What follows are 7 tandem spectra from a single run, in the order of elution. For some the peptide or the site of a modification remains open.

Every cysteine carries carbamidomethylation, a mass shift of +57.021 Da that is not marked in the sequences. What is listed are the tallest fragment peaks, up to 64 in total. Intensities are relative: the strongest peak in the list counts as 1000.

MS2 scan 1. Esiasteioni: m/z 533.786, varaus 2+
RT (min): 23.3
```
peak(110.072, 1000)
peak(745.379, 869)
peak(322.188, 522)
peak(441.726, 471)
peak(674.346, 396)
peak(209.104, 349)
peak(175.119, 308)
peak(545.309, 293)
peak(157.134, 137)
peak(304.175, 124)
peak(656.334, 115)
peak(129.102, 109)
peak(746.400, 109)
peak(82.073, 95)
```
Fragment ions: y1 175.119, y5 545.309, y6 674.346, y7 745.379, y8++ 441.726, b3 322.188, y6-H2O 656.334, b3-H2O 304.175, a2 157.134, internal HA 209.104, immonium H 110.072
Candidates, best first:
1. ALHAEAGLER, probability 99%
Share of listed intensity explained: 94% | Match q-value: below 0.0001 | Order not fixed by the main ion series: A1-L2, A6-E9

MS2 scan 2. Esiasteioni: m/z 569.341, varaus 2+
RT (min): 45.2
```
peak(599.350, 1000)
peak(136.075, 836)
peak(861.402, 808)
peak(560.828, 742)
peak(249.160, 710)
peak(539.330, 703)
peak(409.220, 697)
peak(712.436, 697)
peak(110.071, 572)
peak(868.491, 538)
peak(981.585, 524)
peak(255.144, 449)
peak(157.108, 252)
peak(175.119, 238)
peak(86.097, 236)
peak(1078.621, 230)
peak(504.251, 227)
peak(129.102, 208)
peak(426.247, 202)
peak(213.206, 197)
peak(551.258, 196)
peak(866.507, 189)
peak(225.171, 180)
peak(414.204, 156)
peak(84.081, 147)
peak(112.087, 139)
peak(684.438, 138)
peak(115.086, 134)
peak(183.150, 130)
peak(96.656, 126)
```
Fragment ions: y1 175.119, y4 426.247, y5 539.330, y8 868.491, y9 981.585, b5 599.350, b6 712.436, b8 866.507, y1-H2O 157.108, y2-NH3 255.144, y4-NH3 409.220, a6 684.438, precursor-NH3++ 560.828, immonium L/I 86.097, immonium R-NH3 112.087
Candidates, best first:
1. RLVTELPGPR, probability 99%
Share of listed intensity explained: 58% | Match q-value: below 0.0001 | Order not fixed by the main ion series: V3-E5, P7-G8

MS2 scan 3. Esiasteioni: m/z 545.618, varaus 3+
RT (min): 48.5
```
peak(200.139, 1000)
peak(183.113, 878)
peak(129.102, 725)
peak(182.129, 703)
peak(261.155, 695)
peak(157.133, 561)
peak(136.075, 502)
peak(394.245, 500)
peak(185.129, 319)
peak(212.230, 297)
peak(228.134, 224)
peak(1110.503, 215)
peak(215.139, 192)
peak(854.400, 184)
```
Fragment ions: y2 261.155, y9 1110.503, b2 228.134, y1-H2O 129.102, b4-H2O 394.245, a2 200.139, internal AL-CO 157.133, internal AL 185.129, immonium Y 136.075
Candidates, best first:
1. QVALLEQDYAKDNK, probability 60%
2. anything else, probability 40%

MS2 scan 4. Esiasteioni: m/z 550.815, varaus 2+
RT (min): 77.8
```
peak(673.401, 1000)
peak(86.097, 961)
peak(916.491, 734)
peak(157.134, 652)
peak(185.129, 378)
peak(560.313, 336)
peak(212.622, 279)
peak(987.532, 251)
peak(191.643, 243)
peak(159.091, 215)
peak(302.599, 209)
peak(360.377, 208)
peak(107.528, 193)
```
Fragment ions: y5 560.313, y6 673.401, y8 916.491, y9 987.532, b2 185.129, a2 157.134, immonium L/I 86.097, immonium W 159.091
Candidates, best first:
1. LAGWLAQVSR, probability 90%
Share of listed intensity explained: 80% | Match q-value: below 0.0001 | Order not fixed by the main ion series: G3-W4, A6-R10

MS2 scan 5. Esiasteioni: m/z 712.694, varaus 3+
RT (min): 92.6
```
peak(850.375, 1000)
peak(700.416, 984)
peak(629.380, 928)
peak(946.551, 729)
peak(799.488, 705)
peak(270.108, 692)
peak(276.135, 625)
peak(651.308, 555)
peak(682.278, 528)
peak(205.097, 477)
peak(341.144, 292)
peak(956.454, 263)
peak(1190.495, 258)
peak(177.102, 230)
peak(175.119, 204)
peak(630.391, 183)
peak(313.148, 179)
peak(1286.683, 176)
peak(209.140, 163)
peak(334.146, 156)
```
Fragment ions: y1 175.119, y5 629.380, y6 700.416, y7 799.488, y8 946.551, y12 1286.683, b4++ 205.097, b7 682.278, b9 850.375, b13 1190.495, b3-H2O 334.146, a2 209.140, internal PDG 270.108, internal GAF 276.135, internal APDG 341.144
Candidates, best first:
1. HVDGSEGPAPDGAFVAPMLLR, probability 90%
Share of listed intensity explained: 85% | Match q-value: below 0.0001 | Order not fixed by the main ion series: H1-G4, S5-G7, P8-A9, P10-A13, P17-L20

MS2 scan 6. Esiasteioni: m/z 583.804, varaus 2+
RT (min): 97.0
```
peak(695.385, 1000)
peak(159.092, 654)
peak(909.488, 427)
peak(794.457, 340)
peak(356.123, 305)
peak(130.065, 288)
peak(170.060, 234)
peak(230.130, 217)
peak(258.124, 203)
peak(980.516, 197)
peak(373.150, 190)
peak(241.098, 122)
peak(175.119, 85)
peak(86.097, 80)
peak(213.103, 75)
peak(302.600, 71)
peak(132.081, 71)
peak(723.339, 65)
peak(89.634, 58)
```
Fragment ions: y1 175.119, y5 695.385, y6 794.457, y7 909.488, y8 980.516, b2 258.124, b3 373.150, a2 230.130, immonium L/I 86.097, immonium W 159.092
Candidates, best first:
1. WADVPFYLR, probability 99%
Share of listed intensity explained: 72% | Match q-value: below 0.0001 | Order not fixed by the main ion series: P5-L8

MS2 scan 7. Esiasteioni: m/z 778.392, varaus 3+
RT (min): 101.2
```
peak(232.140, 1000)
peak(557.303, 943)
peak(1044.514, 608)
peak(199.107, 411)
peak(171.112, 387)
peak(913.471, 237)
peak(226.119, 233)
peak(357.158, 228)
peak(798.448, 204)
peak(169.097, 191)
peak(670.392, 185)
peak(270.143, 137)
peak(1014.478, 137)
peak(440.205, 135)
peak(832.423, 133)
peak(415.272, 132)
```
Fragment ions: y2 232.140, y5 557.303, y6 670.392, y7 798.448, y8 913.471, y9 1044.514, b2 199.107, b3 270.143, b11 1014.478, a2 171.112, internal PA 169.097, internal PAG 226.119, internal PAGM 357.158
Candidates, best first:
1. TPAGMVLATGDFKMDQLPLDGR, probability 90%
Share of listed intensity explained: 92% | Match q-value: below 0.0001 | Order not fixed by the main ion series: T1-P2, G4-D11, F12-K13, P18-D20, G21-R22

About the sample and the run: Sample: Microbacterium sp. Conditions of this sample: strain: Viu2A. Digestion of the proteins employed trypsin. The instrument in this experiment was Q Exactive HF.